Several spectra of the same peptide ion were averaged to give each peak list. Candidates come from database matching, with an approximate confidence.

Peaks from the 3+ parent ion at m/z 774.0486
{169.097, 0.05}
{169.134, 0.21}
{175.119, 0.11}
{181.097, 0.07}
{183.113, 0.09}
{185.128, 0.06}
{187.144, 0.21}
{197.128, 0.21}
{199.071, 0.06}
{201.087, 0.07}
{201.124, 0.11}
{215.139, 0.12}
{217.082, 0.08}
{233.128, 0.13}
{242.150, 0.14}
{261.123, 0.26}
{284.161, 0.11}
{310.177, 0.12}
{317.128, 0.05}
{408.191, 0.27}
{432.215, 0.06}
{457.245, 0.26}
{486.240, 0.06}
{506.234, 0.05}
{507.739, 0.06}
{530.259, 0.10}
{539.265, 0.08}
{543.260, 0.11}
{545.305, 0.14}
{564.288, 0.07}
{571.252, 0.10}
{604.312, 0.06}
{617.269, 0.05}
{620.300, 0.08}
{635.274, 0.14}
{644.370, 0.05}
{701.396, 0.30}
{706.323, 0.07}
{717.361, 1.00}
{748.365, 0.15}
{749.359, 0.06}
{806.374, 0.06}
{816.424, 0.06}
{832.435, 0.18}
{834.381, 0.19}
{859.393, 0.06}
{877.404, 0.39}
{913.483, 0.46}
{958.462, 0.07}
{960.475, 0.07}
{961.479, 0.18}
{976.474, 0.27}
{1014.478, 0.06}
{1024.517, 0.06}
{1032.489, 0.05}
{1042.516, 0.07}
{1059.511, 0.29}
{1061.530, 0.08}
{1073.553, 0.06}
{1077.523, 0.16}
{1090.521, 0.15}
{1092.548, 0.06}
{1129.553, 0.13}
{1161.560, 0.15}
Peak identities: 701.40 y6, 834.38 b8, 832.44 y7, 961.48 y8, 1161.56 y10, 1090.52 y9, 545.31 y4, 175.12 y1, 543.26 b6, 706.32 b7, 486.24 b5, 644.37 y5
Proposed sequence: MPSAVGYQPT(me)LAEEMGVLQER
Confidence: almost certain
Alternative assignments: none
Molecular formula: C100H162N26O33S2 | Calculated mass: 2319.1239 Da | Explained intensity: 19% | Cleavages seen: 12 of 20 | Taxon: Escherichia coli

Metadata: Sampled organism(s): Escherichia coli. The data were collected using HCD fragmentation.